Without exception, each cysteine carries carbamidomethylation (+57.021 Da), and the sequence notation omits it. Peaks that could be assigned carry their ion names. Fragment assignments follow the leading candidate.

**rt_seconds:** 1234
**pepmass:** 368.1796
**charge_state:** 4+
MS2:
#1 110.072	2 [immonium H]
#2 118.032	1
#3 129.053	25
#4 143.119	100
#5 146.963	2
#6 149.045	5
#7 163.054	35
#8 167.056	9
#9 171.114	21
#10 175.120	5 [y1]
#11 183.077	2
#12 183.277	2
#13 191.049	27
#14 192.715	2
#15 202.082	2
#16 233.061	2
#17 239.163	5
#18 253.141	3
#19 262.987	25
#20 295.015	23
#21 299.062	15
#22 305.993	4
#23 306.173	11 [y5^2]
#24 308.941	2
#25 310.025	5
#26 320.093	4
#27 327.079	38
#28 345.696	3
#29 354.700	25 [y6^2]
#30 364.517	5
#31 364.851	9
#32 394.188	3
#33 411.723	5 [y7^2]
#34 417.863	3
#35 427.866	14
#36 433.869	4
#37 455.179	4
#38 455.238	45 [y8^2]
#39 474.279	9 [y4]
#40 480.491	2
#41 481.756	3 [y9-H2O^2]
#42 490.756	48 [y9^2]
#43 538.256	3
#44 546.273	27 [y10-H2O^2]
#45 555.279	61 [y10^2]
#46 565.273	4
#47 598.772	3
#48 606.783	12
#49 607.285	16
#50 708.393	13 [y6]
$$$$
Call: ISCEASNPHGNKR, 99%
Modifications: only the fixed ones | Elemental formula: C58H96N22O21S | Calculated mass: 1468.6841 Da | Backbone bonds with an ion: 8 of 12 | Protein: Basal cell adhesion molecule (BCAM, P50895) | Protein positions: 520-532 | Organism: Homo sapiens | Neutral mass: 1468.689 Da | Order not shown by the fragments: I1-C3, G10-K12

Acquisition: The sample is from Homo sapiens. Tandem mass spectra were obtained by HCD.